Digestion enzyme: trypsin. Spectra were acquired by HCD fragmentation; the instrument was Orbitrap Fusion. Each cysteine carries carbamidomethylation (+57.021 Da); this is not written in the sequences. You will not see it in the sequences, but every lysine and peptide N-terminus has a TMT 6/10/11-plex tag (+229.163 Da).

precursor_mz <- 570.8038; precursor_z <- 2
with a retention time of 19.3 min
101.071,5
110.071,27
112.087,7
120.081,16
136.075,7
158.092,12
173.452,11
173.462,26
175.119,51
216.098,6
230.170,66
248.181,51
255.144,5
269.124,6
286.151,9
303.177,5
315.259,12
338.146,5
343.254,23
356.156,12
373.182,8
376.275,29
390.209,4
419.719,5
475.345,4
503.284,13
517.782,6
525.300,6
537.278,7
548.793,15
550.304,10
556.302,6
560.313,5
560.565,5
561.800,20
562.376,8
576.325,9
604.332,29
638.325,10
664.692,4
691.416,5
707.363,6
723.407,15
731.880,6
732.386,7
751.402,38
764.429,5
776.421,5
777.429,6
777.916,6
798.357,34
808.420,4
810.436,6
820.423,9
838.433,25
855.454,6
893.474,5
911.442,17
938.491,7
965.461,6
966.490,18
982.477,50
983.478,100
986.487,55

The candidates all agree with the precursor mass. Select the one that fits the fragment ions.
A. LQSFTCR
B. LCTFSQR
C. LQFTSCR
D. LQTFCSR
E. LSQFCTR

The answer is B, LCTFSQR.

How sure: high
Marked peaks: y1 (175.119) | y2 (303.177) | y3 (390.209) | y4 (537.278) | y5 (638.325) | y6 (798.357) | b1 (343.254) | b2 (503.284) | b3 (604.332) | b4 (751.402) | b5 (838.433) | b6 (966.490) | y1-NH3 (158.092) | y2-NH3 (286.151) | y3-NH3 (373.182) | b5-H2O (820.423) | a1 (315.259) | a4 (723.407) | a5 (810.436) | a6 (938.491) | parent-H2O(2+) (561.800) | immonium Q (101.071) | immonium R-NH3 (112.087) | immonium F (120.081) | whole tag (230.170)